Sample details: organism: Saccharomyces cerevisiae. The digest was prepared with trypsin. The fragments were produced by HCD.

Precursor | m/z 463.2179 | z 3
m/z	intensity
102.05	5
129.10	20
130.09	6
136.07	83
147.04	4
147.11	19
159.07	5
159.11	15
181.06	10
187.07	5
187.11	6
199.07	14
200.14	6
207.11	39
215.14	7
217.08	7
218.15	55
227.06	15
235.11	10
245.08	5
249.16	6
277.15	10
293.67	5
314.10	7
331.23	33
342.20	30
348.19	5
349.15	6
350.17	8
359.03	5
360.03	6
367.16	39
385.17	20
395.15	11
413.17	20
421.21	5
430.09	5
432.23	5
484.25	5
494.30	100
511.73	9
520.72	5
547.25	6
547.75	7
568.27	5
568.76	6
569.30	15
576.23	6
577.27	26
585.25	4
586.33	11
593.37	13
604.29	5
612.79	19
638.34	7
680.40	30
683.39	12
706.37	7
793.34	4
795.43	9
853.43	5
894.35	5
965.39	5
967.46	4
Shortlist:
1) YAGENFHHGDKL (probable, 85%)
2) another sequence or form (outside chance, 15%)
Mods: none | Calculated mass: 1386.6317 Da | Precursor error: +0.1 ppm | Observed mass: 1386.632 Da | Order not shown by the fragments: G3-E4, H8-L12
What each peak is: immonium E (102.05); immonium Y (136.07); a(2) (207.11); b(2) (235.11); y(8)++ (484.25); y(10)-H2O++ (568.27); y(10)-NH3++ (568.76); y(5) (569.30); y(10)++ (577.27); y(11)++ (612.79); y(6) (706.37); y(7) (853.43); y(8) (967.46)